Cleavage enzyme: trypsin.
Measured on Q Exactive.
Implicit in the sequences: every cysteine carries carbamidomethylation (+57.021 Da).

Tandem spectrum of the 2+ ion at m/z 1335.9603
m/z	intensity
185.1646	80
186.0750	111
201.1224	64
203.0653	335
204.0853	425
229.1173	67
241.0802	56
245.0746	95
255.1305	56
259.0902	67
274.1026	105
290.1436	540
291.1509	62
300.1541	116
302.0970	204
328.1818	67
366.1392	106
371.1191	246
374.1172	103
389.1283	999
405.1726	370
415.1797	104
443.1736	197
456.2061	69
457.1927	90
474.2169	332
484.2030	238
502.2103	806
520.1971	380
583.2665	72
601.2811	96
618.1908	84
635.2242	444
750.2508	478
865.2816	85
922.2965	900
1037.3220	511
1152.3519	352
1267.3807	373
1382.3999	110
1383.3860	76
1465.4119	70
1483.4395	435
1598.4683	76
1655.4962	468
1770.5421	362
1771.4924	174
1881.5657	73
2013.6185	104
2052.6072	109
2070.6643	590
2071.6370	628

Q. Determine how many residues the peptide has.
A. It contains 26 residues.

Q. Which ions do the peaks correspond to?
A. 290.1436 y2 +DR, 405.1726 y3 +D, 520.1971 y4 +D, 635.2242 y5 +D, 750.2508 y6 +D, 865.2816 y7 +D, 922.2965 y8 +G, 1037.3220 y9 +D, 1152.3519 y10 +D, 1267.3807 y11 +D, 1382.3999 y12 +D, 1483.4395 y13 +T, 1598.4683 y14 +D, 1655.4962 y15 +G, 1770.5421 y16 +D, 2013.6185 y19 +GGE, 203.0653 b2 +SD, 274.1026 b3 +A, 389.1283 b4 +D, 502.2103 b5 +L, 601.2811 b6 +V, 618.1908 y5-NH3, 1881.5657 y17-H2O, 2052.6072 y20-H2O, 371.1191 b4-H2O, 484.2030 b5-H2O, 583.2665 b6-H2O, 474.2169 a5, 201.1224 int(DL-CO), 229.1173 int(DL), 245.0746 int(ED), 300.1541 int(ADL), 302.0970 int(DAD), 415.1797 int(DADL)

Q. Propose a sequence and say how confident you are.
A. SDADLVGGGEDGDTDDDDGDDDDDDR (very strong, 99%)

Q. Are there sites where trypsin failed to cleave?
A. It has none.

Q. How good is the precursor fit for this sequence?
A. Error in ppm: -0.8 (calculated m/z 1335.9613).

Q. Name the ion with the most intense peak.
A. Peak m/z 389.1283 -> b4: the first 4 residues (SDAD), charge 1+.

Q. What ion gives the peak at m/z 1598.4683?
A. m/z 1598.4683 = y14; the last 14 residues (DTDDDDGDDDDDDR), charge 1+.